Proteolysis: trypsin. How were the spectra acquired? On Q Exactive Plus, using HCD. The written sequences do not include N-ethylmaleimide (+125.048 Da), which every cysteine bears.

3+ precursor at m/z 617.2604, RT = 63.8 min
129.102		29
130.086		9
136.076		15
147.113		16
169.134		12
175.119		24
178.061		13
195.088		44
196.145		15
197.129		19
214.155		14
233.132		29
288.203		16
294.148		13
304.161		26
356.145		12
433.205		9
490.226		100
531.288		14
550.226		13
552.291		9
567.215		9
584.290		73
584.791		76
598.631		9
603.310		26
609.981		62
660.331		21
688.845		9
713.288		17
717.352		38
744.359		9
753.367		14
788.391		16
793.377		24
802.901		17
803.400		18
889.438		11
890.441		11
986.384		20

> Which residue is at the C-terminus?
R, arginine.

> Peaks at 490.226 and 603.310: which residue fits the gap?
The peaks are 113.084 apart, matching leucine or isoleucine (L/I) with residue mass 113.084.

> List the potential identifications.
GHPEEYTDGM[+15.9949]NLGEER
P(correct): 99%

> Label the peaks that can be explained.
136.076 -> Y immonium; 175.119 -> y1; 195.088 -> b2; 304.161 -> y2; 356.145 -> internal PEE; 433.205 -> y3; 490.226 -> y4; 550.226 -> b5; 567.215 -> b10^2; 603.310 -> y5; 713.288 -> b6; 717.352 -> y6; 986.384 -> b9

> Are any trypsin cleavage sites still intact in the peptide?
No.

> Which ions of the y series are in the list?
y1, y2, y3, y4, y5 and y6.

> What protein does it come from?
Calcium-transporting ATPase (PMCA, Q59DP9), residues 1068 to 1083.